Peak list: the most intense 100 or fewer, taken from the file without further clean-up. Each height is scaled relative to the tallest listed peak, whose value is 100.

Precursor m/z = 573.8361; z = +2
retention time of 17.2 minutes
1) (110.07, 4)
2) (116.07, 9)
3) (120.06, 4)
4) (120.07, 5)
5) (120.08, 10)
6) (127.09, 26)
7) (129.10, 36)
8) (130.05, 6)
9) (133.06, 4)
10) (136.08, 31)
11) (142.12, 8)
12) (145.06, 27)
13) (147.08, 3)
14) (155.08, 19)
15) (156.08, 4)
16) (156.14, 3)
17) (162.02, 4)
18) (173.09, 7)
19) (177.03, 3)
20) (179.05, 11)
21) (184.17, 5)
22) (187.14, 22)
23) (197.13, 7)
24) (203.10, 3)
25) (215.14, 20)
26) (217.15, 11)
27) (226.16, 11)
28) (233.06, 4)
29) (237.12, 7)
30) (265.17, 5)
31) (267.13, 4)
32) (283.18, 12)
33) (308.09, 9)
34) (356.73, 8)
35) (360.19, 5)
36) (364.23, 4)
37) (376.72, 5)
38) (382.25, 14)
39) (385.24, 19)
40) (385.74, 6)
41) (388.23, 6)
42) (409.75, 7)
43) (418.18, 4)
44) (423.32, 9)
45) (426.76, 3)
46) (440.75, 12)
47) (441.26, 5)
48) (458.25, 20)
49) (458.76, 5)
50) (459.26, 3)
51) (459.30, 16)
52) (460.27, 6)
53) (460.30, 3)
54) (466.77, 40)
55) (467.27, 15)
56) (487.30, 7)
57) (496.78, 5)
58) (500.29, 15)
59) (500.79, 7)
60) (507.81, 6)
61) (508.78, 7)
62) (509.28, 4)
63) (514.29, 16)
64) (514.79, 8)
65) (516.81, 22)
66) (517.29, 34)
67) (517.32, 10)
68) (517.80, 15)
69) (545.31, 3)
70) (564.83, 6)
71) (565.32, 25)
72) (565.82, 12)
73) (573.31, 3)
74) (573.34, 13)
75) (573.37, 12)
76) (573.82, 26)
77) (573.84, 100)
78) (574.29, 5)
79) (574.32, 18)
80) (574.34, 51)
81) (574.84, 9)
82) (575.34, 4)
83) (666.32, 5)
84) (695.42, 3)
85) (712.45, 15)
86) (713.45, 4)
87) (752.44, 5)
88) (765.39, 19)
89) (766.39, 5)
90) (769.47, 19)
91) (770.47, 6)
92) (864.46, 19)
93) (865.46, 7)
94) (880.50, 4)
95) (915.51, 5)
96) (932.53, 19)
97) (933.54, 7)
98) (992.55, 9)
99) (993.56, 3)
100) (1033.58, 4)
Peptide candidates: {"ITYGPKVVRN": "99%"}
Modifications: none
Chemical formula: C52H87N15O14
Monoisotopic mass: 1145.6557 Da
Precursor error: +1.7 ppm
Intensity explained: 57%
Bonds covered: 7 of 9
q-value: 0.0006
Protein: Fatty acid-binding protein, liver (Fabp1, P12710)
Position in protein: 52-61
Peak identities: int GP-CO (127.09); y1 (133.06); imm. Y (136.08); int GP (155.08); a2 (187.14); b2-H2O (197.13); b2 (215.14); int PK (226.16); int GPK (283.18); y6^2 (356.73); b3-H2O (360.19); y7-NH3^2 (376.72); int GPKV (382.25); y7^2 (385.24); y7^2 M+1 (385.74); y3 (388.23); y8-NH3^2 (458.25); y8-NH3^2 M+1 (458.76); y8-NH3^2 M+2 (459.26); y8^2 (466.77); y8^2 M+1 (467.27); y4 (487.30); b9^2 (507.81); y9-NH3^2 (508.78); y9-NH3^2 M+1 (509.28); y9^2 (517.29); y9^2 M+1 (517.80); p-H2O^2 (564.83); p-NH3^2 (565.32); p-NH3^2 M+1 (565.82); p^2 (573.84); p^2 M+1 (574.34); p^2 M+2 (574.84); p^2 M+3 (575.34); y6-NH3 (695.42); y6 (712.45); y6 M+1 (713.45); y7-NH3 (752.44); y7 (769.47); y7 M+1 (770.47); y8-NH3 (915.51); y8 (932.53); y8 M+1 (933.54); y9 (1033.58)

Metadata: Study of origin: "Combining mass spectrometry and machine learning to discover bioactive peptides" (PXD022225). The sample is from Mus musculus. Heat-stabilized tissue extracted with 0.5% acetic acid or 6 M urea, 10 kDa MWCO filtration, C8 StageTips, no reduction/alkylation; nano-LC C18 160 min gradient on Q Exactive/QE HF, top6 HCD DDA. The samples were not digested with a protease. Acquired with HCD fragmentation.